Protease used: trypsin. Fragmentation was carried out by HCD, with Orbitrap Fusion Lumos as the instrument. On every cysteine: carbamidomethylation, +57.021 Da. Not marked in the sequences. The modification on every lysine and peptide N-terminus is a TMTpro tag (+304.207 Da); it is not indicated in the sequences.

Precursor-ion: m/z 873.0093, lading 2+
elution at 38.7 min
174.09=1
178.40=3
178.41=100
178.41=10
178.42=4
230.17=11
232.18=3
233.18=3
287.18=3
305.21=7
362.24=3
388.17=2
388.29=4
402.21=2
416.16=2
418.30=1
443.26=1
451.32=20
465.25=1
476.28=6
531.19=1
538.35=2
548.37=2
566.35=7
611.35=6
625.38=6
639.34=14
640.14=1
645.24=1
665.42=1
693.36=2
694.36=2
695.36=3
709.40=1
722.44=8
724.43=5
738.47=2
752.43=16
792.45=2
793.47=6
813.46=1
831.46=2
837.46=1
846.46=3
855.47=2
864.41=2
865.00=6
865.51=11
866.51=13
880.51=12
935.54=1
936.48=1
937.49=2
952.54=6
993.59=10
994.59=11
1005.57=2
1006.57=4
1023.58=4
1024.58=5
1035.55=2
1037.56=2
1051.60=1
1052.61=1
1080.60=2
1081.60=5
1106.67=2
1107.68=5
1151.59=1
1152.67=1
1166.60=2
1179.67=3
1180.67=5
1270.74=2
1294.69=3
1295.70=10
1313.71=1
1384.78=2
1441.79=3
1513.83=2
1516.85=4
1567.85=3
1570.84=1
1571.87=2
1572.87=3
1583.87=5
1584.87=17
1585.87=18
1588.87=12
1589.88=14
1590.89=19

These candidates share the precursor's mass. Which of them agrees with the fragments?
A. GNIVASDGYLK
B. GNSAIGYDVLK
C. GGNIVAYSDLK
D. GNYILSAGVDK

Answer: D, GNYILSAGVDK.

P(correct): 0.99
Fragment ions: {"451.32": "y1", "566.35": "y2", "665.42": "y3", "722.44": "y4", "793.47": "y5", "880.51": "y6", "993.59": "y7", "1106.67": "y8", "362.24": "b1", "476.28": "b2", "639.34": "b3", "752.43": "b4", "865.51": "b5", "952.54": "b6", "1023.58": "b7", "1080.60": "b8", "1179.67": "b9", "1294.69": "b10", "1005.57": "b7-H2O", "611.35": "a3", "724.43": "a4", "1052.61": "a8", "305.21": "tag ion", "994.59": "y7 13C", "1024.58": "b7 13C"}